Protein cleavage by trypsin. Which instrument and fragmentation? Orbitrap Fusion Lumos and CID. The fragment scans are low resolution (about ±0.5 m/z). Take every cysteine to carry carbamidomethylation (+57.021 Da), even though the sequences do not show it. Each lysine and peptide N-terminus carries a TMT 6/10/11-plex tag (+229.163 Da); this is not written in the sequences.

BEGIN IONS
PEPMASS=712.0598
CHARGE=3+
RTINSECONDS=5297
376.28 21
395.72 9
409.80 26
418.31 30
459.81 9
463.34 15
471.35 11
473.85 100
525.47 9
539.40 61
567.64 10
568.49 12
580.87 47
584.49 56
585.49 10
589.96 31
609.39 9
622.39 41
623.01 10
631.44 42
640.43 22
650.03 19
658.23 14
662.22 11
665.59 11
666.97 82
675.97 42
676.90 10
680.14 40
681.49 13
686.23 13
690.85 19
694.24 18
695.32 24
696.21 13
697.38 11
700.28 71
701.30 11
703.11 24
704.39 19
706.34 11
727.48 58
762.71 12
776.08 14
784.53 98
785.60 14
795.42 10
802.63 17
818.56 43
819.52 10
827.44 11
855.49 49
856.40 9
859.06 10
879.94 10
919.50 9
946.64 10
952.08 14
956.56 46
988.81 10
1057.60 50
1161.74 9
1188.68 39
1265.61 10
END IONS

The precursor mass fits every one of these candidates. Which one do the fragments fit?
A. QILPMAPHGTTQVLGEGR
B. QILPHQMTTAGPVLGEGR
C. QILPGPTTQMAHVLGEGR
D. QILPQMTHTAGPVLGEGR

Candidate B: QILPHQMTTAGPVLGEGR. The number of matched b and y ions is 10 for A, 23 for B, 10 for C and 16 for D.

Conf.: high
Fragment matches: 409.80 (b5²⁺), 418.31 (y4), 471.35 (b2), 473.85 (b6²⁺), 539.40 (b7²⁺), 584.49 (b3), 585.49 (b3 13C), 589.96 (b8²⁺), 631.44 (b9-H2O²⁺), 640.43 (b9²⁺), 650.03 (y13-H2O²⁺), 666.97 (b10-H2O²⁺), 675.97 (b10²⁺), 681.49 (b4), 704.39 (b11²⁺), 706.34 (precursor-H2O³⁺), 727.48 (y7), 776.08 (y15²⁺), 784.53 (y8), 785.60 (y8 13C), 802.63 (b13²⁺), 818.56 (b5), 819.52 (b5 13C), 855.49 (y9), 856.40 (y9 13C), 859.06 (b14²⁺), 946.64 (b6), 952.08 (b16²⁺), 956.56 (y10), 1057.60 (y11), 1161.74 (b8-NH3), 1188.68 (y12)